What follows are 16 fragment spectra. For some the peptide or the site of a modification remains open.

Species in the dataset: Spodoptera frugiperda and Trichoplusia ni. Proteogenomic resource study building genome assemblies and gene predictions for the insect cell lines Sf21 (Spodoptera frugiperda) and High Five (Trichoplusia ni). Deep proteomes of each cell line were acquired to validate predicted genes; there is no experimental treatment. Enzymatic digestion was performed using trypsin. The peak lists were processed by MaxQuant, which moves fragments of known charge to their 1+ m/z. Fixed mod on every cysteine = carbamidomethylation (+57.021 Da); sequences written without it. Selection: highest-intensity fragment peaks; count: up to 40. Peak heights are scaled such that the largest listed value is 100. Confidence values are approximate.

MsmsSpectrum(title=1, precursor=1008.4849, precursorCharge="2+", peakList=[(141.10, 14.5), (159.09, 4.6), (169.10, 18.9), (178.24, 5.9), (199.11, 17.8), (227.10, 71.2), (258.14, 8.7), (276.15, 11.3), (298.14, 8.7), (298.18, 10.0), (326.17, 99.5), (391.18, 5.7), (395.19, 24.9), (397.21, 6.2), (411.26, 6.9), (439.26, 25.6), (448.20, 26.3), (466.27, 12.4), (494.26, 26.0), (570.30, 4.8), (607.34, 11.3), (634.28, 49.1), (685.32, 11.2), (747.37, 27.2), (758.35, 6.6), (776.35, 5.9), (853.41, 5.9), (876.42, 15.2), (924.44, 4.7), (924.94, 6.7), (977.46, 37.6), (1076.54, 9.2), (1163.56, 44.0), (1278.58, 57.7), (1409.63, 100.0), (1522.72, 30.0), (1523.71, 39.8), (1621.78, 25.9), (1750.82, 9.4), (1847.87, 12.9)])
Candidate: not identified

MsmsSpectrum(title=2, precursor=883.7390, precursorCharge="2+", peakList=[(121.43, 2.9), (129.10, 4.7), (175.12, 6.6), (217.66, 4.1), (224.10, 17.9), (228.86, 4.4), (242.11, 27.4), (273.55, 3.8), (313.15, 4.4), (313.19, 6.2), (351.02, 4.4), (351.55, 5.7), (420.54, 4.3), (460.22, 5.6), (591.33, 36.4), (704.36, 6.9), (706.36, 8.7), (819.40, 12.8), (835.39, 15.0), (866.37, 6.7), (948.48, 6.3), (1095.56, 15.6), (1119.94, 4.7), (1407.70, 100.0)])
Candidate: not identified

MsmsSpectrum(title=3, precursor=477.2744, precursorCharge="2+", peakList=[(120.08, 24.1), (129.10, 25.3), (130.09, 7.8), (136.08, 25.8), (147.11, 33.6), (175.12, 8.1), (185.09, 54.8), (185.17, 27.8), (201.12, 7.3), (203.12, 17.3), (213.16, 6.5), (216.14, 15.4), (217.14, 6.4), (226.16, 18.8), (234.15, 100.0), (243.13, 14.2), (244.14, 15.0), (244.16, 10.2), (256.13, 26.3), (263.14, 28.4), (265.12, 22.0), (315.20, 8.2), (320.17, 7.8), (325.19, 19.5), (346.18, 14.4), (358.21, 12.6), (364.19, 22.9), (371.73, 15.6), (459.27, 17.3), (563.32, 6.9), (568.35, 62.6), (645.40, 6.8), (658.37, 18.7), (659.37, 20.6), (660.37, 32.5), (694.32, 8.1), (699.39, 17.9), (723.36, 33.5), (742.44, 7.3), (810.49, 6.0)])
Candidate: none found

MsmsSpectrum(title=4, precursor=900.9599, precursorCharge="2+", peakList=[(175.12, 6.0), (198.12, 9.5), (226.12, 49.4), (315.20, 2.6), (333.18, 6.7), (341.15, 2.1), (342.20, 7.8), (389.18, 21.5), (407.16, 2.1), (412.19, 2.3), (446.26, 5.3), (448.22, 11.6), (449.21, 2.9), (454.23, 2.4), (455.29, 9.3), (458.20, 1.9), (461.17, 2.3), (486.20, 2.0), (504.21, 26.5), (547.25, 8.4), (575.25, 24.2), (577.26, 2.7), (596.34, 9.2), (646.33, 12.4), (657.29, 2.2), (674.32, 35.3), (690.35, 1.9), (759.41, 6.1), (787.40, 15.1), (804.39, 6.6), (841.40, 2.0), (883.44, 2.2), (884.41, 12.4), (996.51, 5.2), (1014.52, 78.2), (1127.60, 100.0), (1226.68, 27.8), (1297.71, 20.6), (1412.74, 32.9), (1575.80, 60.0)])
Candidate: no peptide assigned

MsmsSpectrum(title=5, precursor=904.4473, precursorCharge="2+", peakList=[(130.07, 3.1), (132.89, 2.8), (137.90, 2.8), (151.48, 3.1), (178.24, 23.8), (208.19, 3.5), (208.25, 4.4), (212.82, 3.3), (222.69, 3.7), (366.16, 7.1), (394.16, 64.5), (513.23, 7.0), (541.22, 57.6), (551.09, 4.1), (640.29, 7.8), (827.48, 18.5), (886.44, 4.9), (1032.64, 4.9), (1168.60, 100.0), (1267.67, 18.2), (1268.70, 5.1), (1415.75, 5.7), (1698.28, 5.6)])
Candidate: unidentified

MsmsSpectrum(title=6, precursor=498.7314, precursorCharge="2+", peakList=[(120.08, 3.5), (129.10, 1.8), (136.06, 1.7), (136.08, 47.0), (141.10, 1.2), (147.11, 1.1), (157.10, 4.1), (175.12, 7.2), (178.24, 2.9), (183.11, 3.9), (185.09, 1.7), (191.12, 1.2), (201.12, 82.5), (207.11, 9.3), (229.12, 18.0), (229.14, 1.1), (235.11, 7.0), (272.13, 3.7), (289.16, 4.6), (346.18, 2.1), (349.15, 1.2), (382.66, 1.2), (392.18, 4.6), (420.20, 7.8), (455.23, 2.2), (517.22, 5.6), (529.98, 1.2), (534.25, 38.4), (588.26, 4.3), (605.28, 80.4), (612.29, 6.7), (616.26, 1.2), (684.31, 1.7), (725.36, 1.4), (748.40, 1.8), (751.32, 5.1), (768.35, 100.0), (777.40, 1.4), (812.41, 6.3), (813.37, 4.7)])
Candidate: DLYANMNR, almost certain
Peak labels: imm Y (136.08); y1 (175.12); a2 (201.12); int YA-CO (207.11); b2 (229.12); int YA (235.11); y2-NH3 (272.13); y2 (289.16); int YAN (349.15); b3 (392.18); y3 (420.20); y4-NH3 (517.22); y4 (534.25); y5-NH3 (588.26); y5 (605.28); y6-NH3 (751.32); y6 (768.35)

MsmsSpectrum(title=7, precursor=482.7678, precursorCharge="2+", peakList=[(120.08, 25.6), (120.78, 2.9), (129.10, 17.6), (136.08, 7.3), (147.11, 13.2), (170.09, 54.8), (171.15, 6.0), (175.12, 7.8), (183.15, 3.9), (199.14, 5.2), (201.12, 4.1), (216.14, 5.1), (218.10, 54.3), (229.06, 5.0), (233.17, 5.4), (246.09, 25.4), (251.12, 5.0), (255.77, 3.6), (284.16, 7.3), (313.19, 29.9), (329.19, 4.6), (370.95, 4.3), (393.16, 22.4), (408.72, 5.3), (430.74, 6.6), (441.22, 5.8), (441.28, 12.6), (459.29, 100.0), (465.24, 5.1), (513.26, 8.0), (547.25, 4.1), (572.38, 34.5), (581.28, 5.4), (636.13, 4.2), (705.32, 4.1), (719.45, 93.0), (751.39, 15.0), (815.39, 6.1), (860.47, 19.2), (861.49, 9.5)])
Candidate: NMFLPSKK, more likely than not
Peak labels: imm F (120.08); y1-H2O (129.10); y1 (147.11); int SK (216.14); a2 (218.10); b2-NH3 (229.06); b2 (246.09); int PSK (313.19); b3 (393.16); y4-H2O (441.28); y4 (459.29); y5 (572.38); y6 (719.45)

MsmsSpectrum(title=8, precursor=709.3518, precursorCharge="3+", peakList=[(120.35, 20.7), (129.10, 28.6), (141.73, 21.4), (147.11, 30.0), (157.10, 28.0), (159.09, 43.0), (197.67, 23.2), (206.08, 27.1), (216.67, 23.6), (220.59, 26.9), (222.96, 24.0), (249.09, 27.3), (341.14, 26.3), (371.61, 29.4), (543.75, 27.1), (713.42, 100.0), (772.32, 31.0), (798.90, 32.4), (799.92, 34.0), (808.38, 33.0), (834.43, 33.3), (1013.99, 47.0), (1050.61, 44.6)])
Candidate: not identified

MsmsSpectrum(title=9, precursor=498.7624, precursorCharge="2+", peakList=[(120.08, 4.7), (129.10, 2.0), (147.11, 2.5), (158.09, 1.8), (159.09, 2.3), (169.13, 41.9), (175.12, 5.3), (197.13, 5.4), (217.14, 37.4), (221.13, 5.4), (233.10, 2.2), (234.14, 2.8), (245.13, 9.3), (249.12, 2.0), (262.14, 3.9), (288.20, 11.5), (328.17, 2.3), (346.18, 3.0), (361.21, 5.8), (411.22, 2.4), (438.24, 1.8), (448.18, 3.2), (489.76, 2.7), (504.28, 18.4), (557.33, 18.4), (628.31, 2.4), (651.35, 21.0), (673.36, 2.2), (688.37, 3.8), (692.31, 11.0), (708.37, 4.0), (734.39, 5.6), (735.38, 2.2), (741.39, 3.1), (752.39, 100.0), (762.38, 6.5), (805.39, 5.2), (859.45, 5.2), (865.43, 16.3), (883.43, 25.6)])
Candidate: LMTFSELR, almost certain
Peak labels: imm F (120.08); y1-NH3 (158.09); y1 (175.12); a2 (217.14); int TF-CO (221.13); int MT (233.10); b2 (245.13); int TF (249.12); y2 (288.20); b3-H2O (328.17); b3 (346.18); parent-H2O++ (489.76); y4 (504.28); y5 (651.35); y6-H2O (734.39); y6 (752.39); y7-H2O (865.43); y7 (883.43)

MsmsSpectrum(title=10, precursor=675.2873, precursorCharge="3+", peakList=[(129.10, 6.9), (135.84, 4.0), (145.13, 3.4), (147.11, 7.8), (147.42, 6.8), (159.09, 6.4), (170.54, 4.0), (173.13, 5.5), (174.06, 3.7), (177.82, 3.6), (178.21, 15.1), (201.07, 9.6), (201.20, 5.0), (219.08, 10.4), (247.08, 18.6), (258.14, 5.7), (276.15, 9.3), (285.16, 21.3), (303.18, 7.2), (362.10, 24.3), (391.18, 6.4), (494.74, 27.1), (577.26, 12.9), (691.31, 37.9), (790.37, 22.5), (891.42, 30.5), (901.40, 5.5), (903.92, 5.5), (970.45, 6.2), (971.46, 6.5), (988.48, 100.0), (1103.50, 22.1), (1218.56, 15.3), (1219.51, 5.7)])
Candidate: no confident match

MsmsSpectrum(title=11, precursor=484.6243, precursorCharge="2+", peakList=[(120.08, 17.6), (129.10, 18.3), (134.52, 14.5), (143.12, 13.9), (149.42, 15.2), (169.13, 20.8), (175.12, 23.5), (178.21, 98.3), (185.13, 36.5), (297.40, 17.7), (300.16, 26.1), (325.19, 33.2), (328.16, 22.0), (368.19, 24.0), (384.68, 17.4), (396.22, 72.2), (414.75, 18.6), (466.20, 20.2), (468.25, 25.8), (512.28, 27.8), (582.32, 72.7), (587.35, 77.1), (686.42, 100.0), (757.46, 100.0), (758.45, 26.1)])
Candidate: no reliable match

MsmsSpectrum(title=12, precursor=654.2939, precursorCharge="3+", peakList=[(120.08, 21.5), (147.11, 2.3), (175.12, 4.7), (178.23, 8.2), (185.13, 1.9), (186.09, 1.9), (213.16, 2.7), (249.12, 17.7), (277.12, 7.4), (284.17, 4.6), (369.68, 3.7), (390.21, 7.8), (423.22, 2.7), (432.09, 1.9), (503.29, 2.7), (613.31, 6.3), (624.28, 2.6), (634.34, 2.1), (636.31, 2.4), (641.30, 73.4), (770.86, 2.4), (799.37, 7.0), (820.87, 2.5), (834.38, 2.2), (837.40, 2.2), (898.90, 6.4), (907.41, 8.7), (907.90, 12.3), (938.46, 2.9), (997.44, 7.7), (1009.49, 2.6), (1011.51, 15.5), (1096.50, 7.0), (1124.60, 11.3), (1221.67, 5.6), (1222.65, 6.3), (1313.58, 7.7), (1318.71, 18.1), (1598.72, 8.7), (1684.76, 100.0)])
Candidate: no confident match

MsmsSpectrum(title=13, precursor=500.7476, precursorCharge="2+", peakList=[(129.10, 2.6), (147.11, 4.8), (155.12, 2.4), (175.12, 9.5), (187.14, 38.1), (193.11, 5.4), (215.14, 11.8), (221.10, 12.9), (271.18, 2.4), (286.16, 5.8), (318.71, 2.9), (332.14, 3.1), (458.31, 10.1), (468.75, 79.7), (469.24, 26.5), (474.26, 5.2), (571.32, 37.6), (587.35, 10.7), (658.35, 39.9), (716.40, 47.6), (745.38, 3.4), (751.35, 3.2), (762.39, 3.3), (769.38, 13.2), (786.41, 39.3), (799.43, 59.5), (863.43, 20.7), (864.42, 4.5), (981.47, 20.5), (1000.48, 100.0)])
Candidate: HM[+15.9949]EEVALR, highly likely
Peak labels: y1 (175.12); b2-CH4SO (221.10); y2-NH3 (271.18); y4 (458.31); parent-CH4SO++ (468.75); y5 (587.35); y6 (716.40); y7-CH4SO (799.43); y7 (863.43)

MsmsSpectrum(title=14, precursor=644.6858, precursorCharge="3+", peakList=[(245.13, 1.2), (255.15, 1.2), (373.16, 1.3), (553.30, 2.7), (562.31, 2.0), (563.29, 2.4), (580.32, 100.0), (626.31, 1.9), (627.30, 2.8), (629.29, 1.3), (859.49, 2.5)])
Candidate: no reliable match

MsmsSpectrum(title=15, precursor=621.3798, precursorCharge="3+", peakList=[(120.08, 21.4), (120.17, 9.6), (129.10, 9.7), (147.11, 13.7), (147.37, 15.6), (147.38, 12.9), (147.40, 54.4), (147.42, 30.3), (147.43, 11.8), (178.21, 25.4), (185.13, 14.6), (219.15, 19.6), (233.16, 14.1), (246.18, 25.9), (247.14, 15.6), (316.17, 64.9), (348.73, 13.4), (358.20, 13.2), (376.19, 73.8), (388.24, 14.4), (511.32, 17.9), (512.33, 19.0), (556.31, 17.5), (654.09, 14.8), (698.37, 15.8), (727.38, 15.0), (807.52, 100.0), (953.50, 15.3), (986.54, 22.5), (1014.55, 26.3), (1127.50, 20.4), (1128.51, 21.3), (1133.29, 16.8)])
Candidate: none found

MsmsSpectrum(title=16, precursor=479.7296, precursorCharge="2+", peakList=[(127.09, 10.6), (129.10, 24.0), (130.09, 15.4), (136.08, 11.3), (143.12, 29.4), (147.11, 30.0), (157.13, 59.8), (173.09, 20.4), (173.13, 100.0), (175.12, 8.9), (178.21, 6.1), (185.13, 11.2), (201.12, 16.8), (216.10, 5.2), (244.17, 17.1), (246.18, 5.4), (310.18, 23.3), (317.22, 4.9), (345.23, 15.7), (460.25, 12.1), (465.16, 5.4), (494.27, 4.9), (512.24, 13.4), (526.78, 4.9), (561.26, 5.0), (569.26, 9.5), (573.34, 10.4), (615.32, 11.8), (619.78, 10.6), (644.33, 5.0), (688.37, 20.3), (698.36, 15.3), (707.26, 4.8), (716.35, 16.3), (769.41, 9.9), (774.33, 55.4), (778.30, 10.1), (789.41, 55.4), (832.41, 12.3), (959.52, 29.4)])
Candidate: no confident match